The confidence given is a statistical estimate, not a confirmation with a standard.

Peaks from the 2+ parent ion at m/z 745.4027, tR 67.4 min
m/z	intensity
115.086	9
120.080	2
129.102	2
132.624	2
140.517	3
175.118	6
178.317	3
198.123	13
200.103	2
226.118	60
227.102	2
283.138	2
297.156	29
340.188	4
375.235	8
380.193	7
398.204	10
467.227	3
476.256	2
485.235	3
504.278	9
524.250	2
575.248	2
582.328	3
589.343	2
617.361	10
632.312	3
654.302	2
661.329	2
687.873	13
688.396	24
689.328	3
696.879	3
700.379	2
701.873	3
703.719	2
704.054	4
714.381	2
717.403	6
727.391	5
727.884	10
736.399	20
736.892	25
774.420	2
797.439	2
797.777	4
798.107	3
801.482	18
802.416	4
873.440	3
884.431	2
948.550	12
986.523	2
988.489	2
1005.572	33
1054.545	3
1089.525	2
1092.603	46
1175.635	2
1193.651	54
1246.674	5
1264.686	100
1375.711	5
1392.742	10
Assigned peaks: 175.118 [y1], 375.235 [y3], 504.278 [y4], 617.361 [y5], 688.396 [y6], 801.482 [y7], 948.550 [y8], 1005.572 [y9], 1092.603 [y10], 1193.651 [y11], 1264.686 [y12], 1392.742 [y13], 696.879 [y13^2], 226.118 [b2], 297.156 [b3], 398.204 [b4], 485.235 [b5], 689.328 [b7], 802.416 [b8], 873.440 [b9], 986.523 [b10], 1175.635 [y11-H2O], 1246.674 [y12-H2O], 1375.711 [y13-NH3], 687.873 [y13-H2O^2], 380.193 [b4-H2O], 467.227 [b5-H2O], 524.250 [b6-H2O], 198.123 [a2], 661.329 [a7], 736.399 [p-H2O^2], 736.892 [p-NH3^2], 200.103 [int. QA], 120.080 [imm F]
Candidates:
1. PQATSGFIAIESIR [99%]
Modifications: none; Formula: C66H108N18O21; Theoretical neutral mass: 1488.7936 Da; Mass error: -1.9 ppm; Intensity explained: 86%; Bond coverage: 12 of 13; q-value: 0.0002; Measured neutral mass: 1488.791 Da; Order not shown by the fragments: S12-I13

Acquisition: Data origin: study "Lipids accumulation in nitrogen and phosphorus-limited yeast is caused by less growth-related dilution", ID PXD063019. The study covers Yarrowia lipolytica and Rhodotorula toruloides. Recorded for this sample: strain: IFO0880; material: cells; method: label-free data-dependent acquisition, Orbitrap Fusion Lumos. Proteins were subjected to digestion with trypsin. Tandem mass spectra were obtained by HCD.